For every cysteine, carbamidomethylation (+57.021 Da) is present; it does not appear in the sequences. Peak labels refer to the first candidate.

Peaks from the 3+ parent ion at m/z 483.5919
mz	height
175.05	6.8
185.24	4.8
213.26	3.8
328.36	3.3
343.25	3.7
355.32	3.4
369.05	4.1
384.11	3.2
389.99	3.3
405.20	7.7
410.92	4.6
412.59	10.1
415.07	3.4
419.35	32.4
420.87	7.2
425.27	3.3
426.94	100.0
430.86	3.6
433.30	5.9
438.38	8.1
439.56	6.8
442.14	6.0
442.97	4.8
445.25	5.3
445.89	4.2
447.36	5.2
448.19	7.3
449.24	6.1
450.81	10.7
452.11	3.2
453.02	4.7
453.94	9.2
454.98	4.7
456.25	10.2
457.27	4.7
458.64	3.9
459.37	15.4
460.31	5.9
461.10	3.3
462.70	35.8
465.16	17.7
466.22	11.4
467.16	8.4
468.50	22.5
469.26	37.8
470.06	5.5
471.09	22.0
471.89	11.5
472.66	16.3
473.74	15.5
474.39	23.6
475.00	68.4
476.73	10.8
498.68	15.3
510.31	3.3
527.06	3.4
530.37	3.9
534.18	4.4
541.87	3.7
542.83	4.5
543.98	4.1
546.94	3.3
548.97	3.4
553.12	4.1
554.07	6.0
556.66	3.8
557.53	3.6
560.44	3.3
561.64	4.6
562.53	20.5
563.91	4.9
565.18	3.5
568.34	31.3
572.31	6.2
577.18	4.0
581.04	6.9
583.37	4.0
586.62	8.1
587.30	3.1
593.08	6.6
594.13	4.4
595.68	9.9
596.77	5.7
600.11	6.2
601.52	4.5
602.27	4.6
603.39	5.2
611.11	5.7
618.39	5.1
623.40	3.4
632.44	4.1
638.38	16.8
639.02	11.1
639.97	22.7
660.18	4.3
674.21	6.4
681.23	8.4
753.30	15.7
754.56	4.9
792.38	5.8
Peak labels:
175.05,y1
343.25,y3
471.09,y9++
Peptide candidates: {"NAAPPGKTTGPNPAR": "good, 90%"}
PTMs: none; Elemental formula: C61H101N21O20; Theoretical neutral mass: 1447.7532 Da; Bonds covered: 3 of 14; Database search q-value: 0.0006; Source protein: Proline-serine-threonine phosphatase-interacting protein 2 (Pstpip2, Q99M15); Location: 293-307; Taxon: Mus musculus; Neutral mass: 1447.754 Da; Order not shown by the fragments: N1-G6, K7-N12, P13-A14

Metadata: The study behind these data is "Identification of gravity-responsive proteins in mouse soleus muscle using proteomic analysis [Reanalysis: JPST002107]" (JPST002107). Biological source: Mus musculus. Sample details: strain: C57BL/6J; material: soleus muscle; treatment: hypergravity. Protease used: trypsin. Spectra from LTQ Orbitrap Elite. MS2 resolution: low (0.5 m/z tolerance).